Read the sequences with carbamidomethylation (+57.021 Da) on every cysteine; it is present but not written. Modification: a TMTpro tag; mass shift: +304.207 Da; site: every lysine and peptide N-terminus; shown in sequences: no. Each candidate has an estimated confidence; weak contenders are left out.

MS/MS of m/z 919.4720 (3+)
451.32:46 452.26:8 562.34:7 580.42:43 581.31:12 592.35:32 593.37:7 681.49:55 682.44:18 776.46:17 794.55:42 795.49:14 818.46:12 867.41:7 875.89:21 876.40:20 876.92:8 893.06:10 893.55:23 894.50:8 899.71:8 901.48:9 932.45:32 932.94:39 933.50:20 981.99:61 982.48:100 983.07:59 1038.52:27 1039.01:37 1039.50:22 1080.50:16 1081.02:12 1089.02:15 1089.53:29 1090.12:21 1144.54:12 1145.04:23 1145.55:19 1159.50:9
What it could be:
1. SEAPETPM(+15.99)EEEAELVLTEK	90%
PTMs: oxidation on M8 | Theoretical neutral mass: 2755.3971 Da | Precursor mass error: -1.0 ppm | Backbone bonds with an ion: 8 of 18 | Taxon: Homo sapiens | Precursor neutral mass: 2755.394 Da | Residues whose order the peaks leave open: S1-A3, P4-E5, T6-E13
Identified fragments:
451.32	y(1)
452.26	y(1) isotope
562.34	y(2)-18
580.42	y(2)
581.31	y(2) isotope
592.35	b(3)
593.37	b(3) isotope
681.49	y(3)
682.44	y(3) isotope
794.55	y(4)
795.49	y(4) isotope
818.46	b(5)
875.89	b(13)^2+
893.55	y(5)
894.50	y(5) isotope
901.48	b(6)-18
932.45	b(14)^2+
981.99	b(15)^2+
1038.52	b(16)^2+
1089.53	b(17)^2+
1144.54	b(18)-18^2+
1145.55	b(8)-18

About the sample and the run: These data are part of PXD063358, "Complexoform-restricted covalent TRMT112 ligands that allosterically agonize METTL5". The sample is from Homo sapiens. Protease for the digest: trypsin. Fragmentation type: CID. Fragment tolerance: 0.5 m/z.